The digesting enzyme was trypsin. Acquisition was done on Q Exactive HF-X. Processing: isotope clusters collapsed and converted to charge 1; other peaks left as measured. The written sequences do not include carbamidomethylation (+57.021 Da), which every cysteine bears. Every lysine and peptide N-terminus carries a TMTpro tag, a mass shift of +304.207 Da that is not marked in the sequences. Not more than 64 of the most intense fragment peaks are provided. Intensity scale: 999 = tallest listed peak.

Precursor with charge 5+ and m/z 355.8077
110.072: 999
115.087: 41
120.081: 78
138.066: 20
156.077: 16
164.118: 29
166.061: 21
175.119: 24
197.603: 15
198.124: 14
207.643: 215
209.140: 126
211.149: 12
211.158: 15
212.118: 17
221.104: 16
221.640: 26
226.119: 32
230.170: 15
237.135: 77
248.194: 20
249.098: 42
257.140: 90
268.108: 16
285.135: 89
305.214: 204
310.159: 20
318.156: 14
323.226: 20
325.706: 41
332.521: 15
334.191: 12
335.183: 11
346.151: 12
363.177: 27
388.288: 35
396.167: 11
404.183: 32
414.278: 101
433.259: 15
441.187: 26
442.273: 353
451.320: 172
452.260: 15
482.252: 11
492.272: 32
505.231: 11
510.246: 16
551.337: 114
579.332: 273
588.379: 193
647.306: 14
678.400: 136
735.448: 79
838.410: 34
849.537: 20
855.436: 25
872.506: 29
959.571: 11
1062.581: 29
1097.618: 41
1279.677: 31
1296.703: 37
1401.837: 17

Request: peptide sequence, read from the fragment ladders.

Neutral mass 1774.002 Da (precursor m/z 355.8077, 5+).

y ladder (C-terminus first), start = water + proton (19.018):
y1 451.320: +432.302 = K(+304.21)
y2 588.379: +137.059 = H
y3 735.448: +147.069 = F
y4 872.506: +137.058 = H
y6 1097.618: +225.112 = a gap that may be P + Q (this step gives no order)
Going from the last y ion to the whole peptide (MH+): 677.39 = residues not identified by this step

Take a proton (1.007) as the start and read the b series from the N-terminus:
b1 442.273: +441.266 = H with the terminal +304.21
b2 579.332: +137.059 = H
b3 678.400: +99.068 = V

Putting the steps together: HHV[gap 225.112]HFHK. This is not a full sequence.

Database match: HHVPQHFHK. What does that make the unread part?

225.112: PQ, 225.111 by calculation
Whole peptide: calculated 1774.004 Da, measured 1774.002.

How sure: secure
Explained peaks: 110.072 immonium H, 120.081 immonium F, 198.124 internal PQ-CO, 209.140 internal HV-CO, 221.640 b1++, 226.119 internal PQ, 237.135 internal HV, 257.140 internal HF-CO, 285.135 internal HF, 305.214 intact tag, 334.191 y5+++, 363.177 internal PQH, 414.278 a1+, 442.273 b1+, 451.320 y1+, 452.260 b5++, 492.272 y5-NH3++, 510.246 internal PQHF, 551.337 a2+, 579.332 b2+, 588.379 y2+, 647.306 internal PQHFH, 678.400 b3+, 735.448 y3+, 872.506 y4+, 1097.618 y6+